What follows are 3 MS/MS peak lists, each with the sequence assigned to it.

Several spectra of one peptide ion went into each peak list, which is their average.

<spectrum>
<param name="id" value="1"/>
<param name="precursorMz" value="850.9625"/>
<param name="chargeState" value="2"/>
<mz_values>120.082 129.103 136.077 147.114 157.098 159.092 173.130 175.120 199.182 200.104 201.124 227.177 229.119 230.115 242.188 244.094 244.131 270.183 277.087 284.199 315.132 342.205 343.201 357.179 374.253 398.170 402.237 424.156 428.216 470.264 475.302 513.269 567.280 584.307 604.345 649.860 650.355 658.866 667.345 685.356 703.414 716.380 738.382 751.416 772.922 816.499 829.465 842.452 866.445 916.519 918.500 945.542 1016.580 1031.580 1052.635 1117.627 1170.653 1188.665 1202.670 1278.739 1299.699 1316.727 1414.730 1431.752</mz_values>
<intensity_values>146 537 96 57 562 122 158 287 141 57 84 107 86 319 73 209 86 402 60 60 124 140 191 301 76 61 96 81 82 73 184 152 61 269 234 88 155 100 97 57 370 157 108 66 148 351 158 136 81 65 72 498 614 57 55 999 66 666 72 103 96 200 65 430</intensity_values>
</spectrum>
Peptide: (carb)-LIDQATAEIVETAKR
Match probability: 99%
Identified fragments: a1 129.103 | b1 157.098 | y1 175.120 | internal QA 200.104 | internal ID-CO 201.124 | internal ID 229.119 | a2 242.188 | internal DQ 244.094 | internal ATA 244.131 | b2 270.183 | internal DQA 315.132 | internal EIV 342.205 | internal IDQ 357.179 | y3 374.253 | internal IDQA 428.216 | y4 475.302 | b4 513.269 | b5-NH3 567.280 | b5 584.307 | y5 604.345 | y12-H2O^2 649.860 | y12-NH3^2 650.355 | y12^2 658.866 | b6-H2O 667.345 | b6 685.356 | y6 703.414 | y13^2 716.380 | b7-H2O 738.382 | y14^2 772.922 | y7 816.499 | prec-NH3^2 842.452 | y8 945.542 | y9 1016.580 | y10 1117.627 | y11-H2O 1170.653 | y11 1188.665 | y12-NH3 1299.699 | y12 1316.727 | y13-NH3 1414.730 | y13 1431.752

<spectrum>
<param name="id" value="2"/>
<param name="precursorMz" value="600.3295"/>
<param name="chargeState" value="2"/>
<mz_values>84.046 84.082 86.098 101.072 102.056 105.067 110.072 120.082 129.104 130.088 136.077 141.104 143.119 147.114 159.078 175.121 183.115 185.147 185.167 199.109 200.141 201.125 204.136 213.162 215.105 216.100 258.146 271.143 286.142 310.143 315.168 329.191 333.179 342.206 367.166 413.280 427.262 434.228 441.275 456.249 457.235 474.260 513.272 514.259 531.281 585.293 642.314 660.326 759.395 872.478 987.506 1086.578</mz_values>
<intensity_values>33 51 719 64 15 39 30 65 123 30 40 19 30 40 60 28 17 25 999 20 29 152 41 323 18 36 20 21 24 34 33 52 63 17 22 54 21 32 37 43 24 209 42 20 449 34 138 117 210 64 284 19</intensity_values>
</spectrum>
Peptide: LVDIVEPTE(cam)K
Match probability: 99%
Identified fragments: immonium E-H2O 84.046 | immonium K-NH3 84.082 | immonium L/I 86.098 | immonium E 102.056 | y1-H2O 129.104 | y1-NH3 130.088 | y1 147.114 | a2 185.167 | internal PT 199.109 | b2 213.162 | internal VD 215.105 | y2-H2O 315.168 | y2 333.179 | internal IVE 342.206 | a4 413.280 | internal VDIV 427.262 | y3 434.228 | b4 441.275 | internal DIVE 457.235 | y4-H2O 513.272 | y4-NH3 514.259 | y4 531.281 | y5-H2O 642.314 | y5 660.326 | y6 759.395 | y7 872.478 | y8 987.506 | y9 1086.578

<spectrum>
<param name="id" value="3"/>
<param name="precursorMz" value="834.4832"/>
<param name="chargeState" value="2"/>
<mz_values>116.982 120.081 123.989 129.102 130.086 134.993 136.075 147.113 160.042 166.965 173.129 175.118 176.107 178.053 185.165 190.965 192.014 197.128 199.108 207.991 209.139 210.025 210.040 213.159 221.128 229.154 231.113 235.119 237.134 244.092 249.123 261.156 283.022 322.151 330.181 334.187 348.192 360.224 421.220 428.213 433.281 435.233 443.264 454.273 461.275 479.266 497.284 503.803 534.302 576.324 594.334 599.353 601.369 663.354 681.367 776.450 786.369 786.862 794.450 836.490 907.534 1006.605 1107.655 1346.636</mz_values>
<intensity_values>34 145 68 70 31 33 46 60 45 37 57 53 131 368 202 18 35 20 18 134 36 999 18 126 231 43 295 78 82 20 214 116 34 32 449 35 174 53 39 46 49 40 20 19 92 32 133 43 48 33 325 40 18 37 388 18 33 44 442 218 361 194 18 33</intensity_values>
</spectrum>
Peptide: KERFTVLISPHVNK
Match probability: 99%
Identified fragments: immonium F 120.081 | y1-H2O 129.102 | y1-NH3 130.086 | y1 147.113 | y2 261.156 | internal SPH 322.151 | internal FTV-H2O 330.181 | internal PHV 334.187 | internal FTV 348.192 | y3 360.224 | internal SPHV 421.220 | internal ISPH 435.233 | y8^2 454.273 | internal FTVL 461.275 | y4-H2O 479.266 | y4 497.284 | y9^2 503.803 | y5 594.334 | y6-H2O 663.354 | y6 681.367 | y7 794.450 | y8 907.534 | y9 1006.605 | y10 1107.655

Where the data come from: Species sampled: Escherichia coli. The technique used to fragment the peptides was HCD.